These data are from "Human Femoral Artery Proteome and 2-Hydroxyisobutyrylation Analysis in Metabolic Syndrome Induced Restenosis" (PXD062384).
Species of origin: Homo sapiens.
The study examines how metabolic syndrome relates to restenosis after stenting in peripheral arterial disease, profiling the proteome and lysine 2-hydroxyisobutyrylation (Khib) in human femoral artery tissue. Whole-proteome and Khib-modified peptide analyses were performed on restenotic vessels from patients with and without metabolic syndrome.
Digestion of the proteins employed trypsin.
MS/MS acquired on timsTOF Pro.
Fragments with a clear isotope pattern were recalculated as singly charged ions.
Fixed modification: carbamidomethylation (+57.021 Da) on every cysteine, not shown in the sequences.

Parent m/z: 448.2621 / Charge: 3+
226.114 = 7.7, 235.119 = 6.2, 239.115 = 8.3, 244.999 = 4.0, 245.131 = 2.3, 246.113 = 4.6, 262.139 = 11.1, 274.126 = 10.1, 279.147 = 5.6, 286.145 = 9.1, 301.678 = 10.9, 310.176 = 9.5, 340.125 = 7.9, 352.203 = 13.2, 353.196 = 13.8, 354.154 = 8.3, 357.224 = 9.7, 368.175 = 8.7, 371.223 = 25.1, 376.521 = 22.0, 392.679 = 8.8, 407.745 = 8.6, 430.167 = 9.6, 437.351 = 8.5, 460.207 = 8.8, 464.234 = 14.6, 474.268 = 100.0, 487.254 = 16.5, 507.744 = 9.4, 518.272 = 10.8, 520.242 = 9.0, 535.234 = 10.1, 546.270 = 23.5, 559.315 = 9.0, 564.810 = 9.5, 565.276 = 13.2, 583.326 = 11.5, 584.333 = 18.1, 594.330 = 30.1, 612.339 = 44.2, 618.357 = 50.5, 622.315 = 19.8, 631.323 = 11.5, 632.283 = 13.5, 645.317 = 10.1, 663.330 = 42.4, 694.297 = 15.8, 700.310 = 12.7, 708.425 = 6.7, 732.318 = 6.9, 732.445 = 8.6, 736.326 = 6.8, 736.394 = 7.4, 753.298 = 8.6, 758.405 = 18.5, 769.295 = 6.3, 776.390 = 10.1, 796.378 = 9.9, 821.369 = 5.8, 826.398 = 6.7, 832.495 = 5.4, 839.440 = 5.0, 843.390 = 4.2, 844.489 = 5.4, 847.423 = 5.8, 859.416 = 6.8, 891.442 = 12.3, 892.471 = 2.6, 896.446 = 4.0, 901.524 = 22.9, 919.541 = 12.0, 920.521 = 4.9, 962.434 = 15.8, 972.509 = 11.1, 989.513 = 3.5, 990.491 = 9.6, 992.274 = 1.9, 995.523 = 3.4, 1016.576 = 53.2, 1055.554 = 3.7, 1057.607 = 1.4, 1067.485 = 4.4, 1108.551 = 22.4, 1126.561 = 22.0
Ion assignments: y6++ at 301.678; y10 at 1016.576; b4 at 474.268; y6-H2O at 584.333; b3-NH3 at 310.176; b10-NH3 at 995.523
First choice: VNLFPGLSPSALK
Estimated probability: 0.70